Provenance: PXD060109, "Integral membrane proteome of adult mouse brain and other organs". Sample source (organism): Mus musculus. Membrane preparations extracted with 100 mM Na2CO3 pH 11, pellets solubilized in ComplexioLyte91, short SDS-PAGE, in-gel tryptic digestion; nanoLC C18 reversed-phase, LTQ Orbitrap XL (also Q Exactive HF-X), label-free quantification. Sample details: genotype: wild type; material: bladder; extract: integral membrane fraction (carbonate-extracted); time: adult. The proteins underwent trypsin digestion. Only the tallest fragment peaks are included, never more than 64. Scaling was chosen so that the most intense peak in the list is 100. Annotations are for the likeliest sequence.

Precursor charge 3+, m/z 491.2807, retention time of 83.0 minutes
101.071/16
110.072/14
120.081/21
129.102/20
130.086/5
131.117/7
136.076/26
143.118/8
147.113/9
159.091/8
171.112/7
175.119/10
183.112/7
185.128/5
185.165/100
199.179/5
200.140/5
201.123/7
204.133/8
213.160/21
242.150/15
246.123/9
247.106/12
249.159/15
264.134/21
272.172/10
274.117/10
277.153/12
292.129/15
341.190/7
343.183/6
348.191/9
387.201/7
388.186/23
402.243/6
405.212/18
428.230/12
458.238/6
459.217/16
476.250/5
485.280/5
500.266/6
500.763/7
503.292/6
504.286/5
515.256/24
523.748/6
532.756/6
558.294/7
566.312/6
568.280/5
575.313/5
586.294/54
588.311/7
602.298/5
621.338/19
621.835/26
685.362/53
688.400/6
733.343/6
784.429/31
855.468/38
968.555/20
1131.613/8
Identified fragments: 101.071 = immonium Q | 110.072 = immonium H | 129.102 = y1-H2O | 130.086 = y1-NH3 | 136.076 = immonium Y | 143.118 = internal-AV-CO | 147.113 = y1 | 171.112 = internal-AV | 185.128 = internal-LA | 185.165 = a2 | 213.160 = b2 | 242.150 = internal-IQ | 249.159 = internal-YL-CO | 264.134 = internal-QY-CO | 277.153 = internal-YL | 292.129 = internal-QY | 341.190 = y2 | 343.183 = y6^2 | 348.191 = internal-YLA | 405.212 = internal-IQY | 476.250 = internal-QYLA | 485.280 = parent-H2O^3 | 504.286 = b4 | 515.256 = y4 | 566.312 = y10^2 | 568.280 = y5-H2O | 586.294 = y5 | 621.338 = y11-H2O^2 | 621.835 = y11-H2O^2 M+1 | 685.362 = y6 | 688.400 = b6 | 784.429 = y7 | 855.468 = y8 | 968.555 = y9 | 1131.613 = y10
Ranking:
1. VIQYLAVVASSH(+57.02)K, fair, 75%
Observed mass: 1470.820 Da